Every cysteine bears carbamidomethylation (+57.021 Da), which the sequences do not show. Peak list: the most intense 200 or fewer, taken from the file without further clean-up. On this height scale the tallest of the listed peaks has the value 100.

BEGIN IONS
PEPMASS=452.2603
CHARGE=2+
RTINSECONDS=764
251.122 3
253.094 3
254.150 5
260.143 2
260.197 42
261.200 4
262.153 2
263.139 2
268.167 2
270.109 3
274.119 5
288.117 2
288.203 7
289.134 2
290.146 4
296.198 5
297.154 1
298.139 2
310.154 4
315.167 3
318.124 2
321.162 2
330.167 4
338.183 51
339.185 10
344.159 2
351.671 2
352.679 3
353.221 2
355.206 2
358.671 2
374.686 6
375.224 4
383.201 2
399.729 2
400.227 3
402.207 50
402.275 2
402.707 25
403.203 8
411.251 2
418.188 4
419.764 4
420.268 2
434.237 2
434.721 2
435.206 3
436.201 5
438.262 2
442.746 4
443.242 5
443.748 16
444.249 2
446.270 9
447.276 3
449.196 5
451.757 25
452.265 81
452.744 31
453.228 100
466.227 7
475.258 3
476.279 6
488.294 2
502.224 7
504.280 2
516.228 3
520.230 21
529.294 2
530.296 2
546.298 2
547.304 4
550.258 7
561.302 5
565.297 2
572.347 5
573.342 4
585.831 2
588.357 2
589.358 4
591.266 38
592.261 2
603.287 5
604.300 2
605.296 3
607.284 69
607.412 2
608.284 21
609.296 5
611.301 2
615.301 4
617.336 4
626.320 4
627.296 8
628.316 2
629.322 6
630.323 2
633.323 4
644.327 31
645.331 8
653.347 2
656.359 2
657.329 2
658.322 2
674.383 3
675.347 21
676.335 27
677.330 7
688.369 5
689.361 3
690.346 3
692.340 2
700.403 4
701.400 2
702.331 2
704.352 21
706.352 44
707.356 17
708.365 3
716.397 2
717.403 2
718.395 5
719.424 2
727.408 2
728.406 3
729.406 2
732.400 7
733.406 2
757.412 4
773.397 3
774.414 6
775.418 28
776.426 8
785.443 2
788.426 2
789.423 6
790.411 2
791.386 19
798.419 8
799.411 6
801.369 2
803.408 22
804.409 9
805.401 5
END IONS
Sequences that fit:
1. KGETLDLK: 0.99
PTMs: none
Molecular formula: C39H70N10O14
Calculated mass: 902.5073 Da
Precursor error: -1.4 ppm
Cleavages seen: 6 of 7
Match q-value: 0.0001
Fragment matches: 260.20 -> y2+; 261.20 -> y2+ M+1; 297.15 -> b3-H2O+; 298.14 -> b3-NH3+; 315.17 -> b3+; 375.22 -> y3+; 443.75 -> precursor-NH3++; 444.25 -> precursor-NH3++ M+1; 452.27 -> precursor++; 529.29 -> b5+; 589.36 -> y5+; 626.32 -> b6-H2O+; 627.30 -> b6-NH3+; 644.33 -> b6+; 645.33 -> b6+ M+1; 718.40 -> y6+; 757.41 -> b7+; 775.42 -> y7+; 776.43 -> y7+ M+1
Another precursor seems to contribute: VPVGPDYR (2+, m/z 451.74): 296.20 -> b3+; 338.18 -> y2+; 353.22 -> b4+; 565.30 -> b6+; 607.28 -> y5+; 706.35 -> y6+; 803.41 -> y7+

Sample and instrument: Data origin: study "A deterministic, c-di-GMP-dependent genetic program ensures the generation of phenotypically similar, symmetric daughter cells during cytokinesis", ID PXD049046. Species: Myxococcus xanthus. Recorded for this sample: material: cells; treatment: biotin 100 µM and cephalexin 35 µg/ml; time: 4 h; medium: 1% CTT liquid medium; extract: streptavidin enrichment of biotinylated proteins, on-bead tryptic digest. The protease used was trypsin. Acquired on Orbitrap Exploris 480 with HCD.